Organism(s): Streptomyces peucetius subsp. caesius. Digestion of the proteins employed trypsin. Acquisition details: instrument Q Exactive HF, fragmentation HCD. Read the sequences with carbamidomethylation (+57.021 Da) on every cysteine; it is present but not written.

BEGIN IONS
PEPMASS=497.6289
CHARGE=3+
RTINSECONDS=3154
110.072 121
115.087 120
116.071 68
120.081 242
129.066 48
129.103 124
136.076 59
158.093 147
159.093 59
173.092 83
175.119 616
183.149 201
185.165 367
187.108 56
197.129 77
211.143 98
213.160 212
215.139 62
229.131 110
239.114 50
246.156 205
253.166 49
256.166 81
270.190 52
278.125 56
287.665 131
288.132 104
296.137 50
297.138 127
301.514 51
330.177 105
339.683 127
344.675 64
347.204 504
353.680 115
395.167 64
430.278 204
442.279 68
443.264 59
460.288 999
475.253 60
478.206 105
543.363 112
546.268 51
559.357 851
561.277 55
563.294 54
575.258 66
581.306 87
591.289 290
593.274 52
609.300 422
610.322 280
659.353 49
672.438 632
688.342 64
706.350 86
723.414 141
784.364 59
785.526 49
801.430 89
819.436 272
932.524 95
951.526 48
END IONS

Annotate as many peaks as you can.
y4 460.29, y5 559.36, y6 672.44, y1 175.12, y3 347.20, b6 609.30, internal LV-CO 185.17, b6-H2O 591.29, b8 819.44, internal LV 213.16, y2 246.16, internal IP-CO 183.15, y1-NH3 158.09, Imm-H 110.07, b7++ 353.68, y2-NH3 229.13, b5-H2O 478.21, y3-NH3 330.18, internal IP 211.14, b9 932.52, b8-H2O 801.43, a6 581.31, b7 706.35, a2 173.09, internal TI-H2O 197.13, y4-H2O 442.28, b7-H2O 688.34, b7-H2O++ 344.68, b4 395.17, internal TI 215.14, y4-NH3 443.26, internal GHT-H2O 278.13, internal HT 239.11, internal GHT 296.14, y7 785.53

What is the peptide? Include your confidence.
AEGHTIPILVLTAR
ID confidence: high
Runners-up: n/a